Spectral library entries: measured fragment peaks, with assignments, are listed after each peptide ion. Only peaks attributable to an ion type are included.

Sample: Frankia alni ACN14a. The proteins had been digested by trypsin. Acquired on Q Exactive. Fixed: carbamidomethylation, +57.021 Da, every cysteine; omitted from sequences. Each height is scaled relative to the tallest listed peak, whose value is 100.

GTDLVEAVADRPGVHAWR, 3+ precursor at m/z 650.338
141.066  13 b2-H2O
143.118  2 int. AV-CO
159.076  6 b2
159.091  2 imm(W)
171.112  3 int. AV
175.119  17 y1
185.165  6 int. LV-CO
201.123  10 int. DL-CO
213.159  4 int. LV
229.118  10 int. DL
256.093  27 b3-H2O
274.103  28 b3
282.147  1 int. VEA-H2O
300.156  4 int. VEA
328.189  1 int. DLV
344.173  1 y2-NH3
359.192  13 a4
369.175  2 b4-H2O
387.188  14 b4
413.241  1 int. LVEA
432.237  1 y3
458.260  4 a5
468.243  1 b5-H2O
481.261  2 y8-NH3²⁺
486.256  4 b5
489.773  30 y8²⁺
547.287  5 y9²⁺
569.294  1 y4
574.295  1 y10-NH3²⁺
582.805  15 y10²⁺
623.832  1 y11-NH3²⁺
632.339  21 y11²⁺
659.345  3 y12-NH3²⁺
667.858  44 y12²⁺
723.370  10 y13-H2O²⁺
723.875  12 y13-H2O²⁺ iso1
732.379  100 y13²⁺
773.404  4 y14-NH3²⁺
781.913  69 y14²⁺
822.434  13 y7
838.455  17 y15²⁺
895.969  19 y16²⁺
1147.582  3 y10-NH3
Match probability: 99%

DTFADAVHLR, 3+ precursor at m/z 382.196
86.097  43 imm(L/I)
88.040  8 a1
110.072  9 imm(H)
112.087  4 imm(R-NH3)
120.081  100 imm(F)
157.109  2 y1-H2O
158.093  8 y1-NH3
159.077  6 int. AD-CO
175.119  46 y1
187.072  10 int. AD
189.087  43 a2
191.118  26 int. FA-CO
199.071  5 b2-H2O
213.135  14 y3²⁺
217.082  14 b2
219.113  11 int. FA
258.109  10 int. ADA
262.669  6 y4²⁺
270.191  1 y2-H2O
271.177  5 y2-NH3
288.203  41 y2
298.189  11 y5²⁺
334.139  8 int. FAD
355.702  15 y6²⁺
391.220  23 y7²⁺
425.262  36 y3
464.756  1 y8²⁺
524.331  16 y4
595.367  20 y5
710.395  32 y6
781.432  14 y7
Match probability: 99%